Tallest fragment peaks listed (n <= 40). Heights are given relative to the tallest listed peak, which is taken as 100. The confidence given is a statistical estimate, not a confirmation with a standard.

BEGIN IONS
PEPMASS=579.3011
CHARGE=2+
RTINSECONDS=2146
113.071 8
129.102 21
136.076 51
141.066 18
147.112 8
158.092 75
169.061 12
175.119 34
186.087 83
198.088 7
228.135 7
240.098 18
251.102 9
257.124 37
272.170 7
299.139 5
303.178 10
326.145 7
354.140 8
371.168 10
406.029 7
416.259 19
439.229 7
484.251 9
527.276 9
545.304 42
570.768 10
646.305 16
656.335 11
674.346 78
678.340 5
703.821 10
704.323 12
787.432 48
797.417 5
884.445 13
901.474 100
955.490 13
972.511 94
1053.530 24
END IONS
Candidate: NAANLEELQR (prob. 0.99)
Molecular formula: C47H80N16O18
Calculated mass: 1156.5836 Da
Precursor error: +3.5 ppm
Intensity explained: 75%
Backbone bonds with an ion: 8 of 9
From protein: Protein phosphatase Slingshot homolog 3 (SSH3, Q8TE77)
Protein's organism: Homo sapiens
Order not shown by the fragments: N1-A2
Peak annotations:
m/z 901.47: y7
m/z 972.51: y8
m/z 186.09: b2
m/z 674.35: y5
m/z 158.09: a2
m/z 787.43: y6
m/z 545.30: y4
m/z 257.12: b3
m/z 175.12: y1
m/z 416.26: y3
m/z 240.10: b3-NH3
m/z 955.49: y8-NH3
m/z 884.45: y7-NH3
m/z 169.06: b2-NH3
m/z 656.34: y5-H2O
m/z 371.17: b4
m/z 303.18: y2
m/z 484.25: b5
m/z 354.14: b4-NH3
m/z 228.14: int. NL

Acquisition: The sample analysed here came from Homo sapiens. Fragmentation used: HCD.